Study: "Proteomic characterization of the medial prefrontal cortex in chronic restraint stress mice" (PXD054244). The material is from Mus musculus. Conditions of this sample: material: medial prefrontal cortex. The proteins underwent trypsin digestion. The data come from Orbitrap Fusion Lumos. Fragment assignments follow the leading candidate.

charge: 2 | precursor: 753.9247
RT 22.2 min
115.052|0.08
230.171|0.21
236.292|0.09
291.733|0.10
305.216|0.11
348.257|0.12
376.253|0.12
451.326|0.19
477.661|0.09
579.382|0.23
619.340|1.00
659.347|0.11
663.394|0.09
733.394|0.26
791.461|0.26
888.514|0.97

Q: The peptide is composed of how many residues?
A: Length: 9 residues.

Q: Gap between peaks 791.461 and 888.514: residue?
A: The spacing of 97.053 matches proline (P), whose residue mass is 97.053.

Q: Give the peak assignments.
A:
y1 +K(+304.21): 451.326
y2 +Q: 579.382
y4 +PD: 791.461
y5 +P: 888.514
b1 +(+304.21)-A: 376.253
b4 +GAD: 619.340
a1: 348.257
tag ion: 305.216

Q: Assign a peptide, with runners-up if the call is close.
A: (+304.21)-AGADPPDQK(+304.21)
Match confidence: 0.98

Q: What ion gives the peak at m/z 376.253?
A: The ion at m/z 376.253 is b1, corresponding to the first residue (A), charge 1+.

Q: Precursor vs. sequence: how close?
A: Theoretical m/z 753.9240; mass error +0.9 ppm.